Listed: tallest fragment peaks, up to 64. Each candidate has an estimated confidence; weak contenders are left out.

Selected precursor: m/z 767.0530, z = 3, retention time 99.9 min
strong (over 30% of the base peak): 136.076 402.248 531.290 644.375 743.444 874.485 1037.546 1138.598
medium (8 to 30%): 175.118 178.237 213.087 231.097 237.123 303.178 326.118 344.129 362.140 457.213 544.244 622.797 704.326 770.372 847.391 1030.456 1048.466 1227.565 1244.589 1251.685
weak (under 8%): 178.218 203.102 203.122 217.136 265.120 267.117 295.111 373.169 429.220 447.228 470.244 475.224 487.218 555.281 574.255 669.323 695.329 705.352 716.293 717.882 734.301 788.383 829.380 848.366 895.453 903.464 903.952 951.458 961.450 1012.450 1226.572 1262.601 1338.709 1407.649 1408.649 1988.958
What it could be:
  ETMLSDGLNSLTYMVLEVQR - 0.99
Modified residues: none
Elemental formula: C98H163N25O34S2
Error: +5.9 ppm
Explained intensity: 82%
Backbone bonds with an ion: 16 of 19
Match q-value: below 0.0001
Neutral mass: 2298.137 Da
Residues whose order the peaks leave open: E1-T2, S5-G7
Peak annotations:
- y1, 175.118
- y2, 303.178
- y3, 402.248
- y4, 531.290
- y5, 644.375
- y6, 743.444
- y7, 874.485
- y8, 1037.546
- y9, 1138.598
- y10, 1251.685
- y11, 1338.709
- b2, 231.097
- b3, 362.140
- b4, 475.224
- b7, 734.301
- b8, 847.391
- b10, 1048.466
- b12, 1262.601
- y12-18^2, 717.882
- y16-18^2, 903.952
- b2-18, 213.087
- b3-18, 344.129
- b4-18, 457.213
- b5-18, 544.244
- b7-18, 716.293
- b8-18, 829.380
- b10-18, 1030.456
- b12-18, 1244.589
- b13-18, 1407.649
- a2, 203.102
- a4, 447.228
- int. TY-28, 237.123
- int. TY, 265.120
- int. YM-28, 267.117
- int. YM, 295.111
- Imm-Y, 136.076
- b13-18 M+1, 1408.649

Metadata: Digestion of the proteins employed trypsin. Fragmentation was carried out by HCD, with Orbitrap Fusion Lumos as the instrument.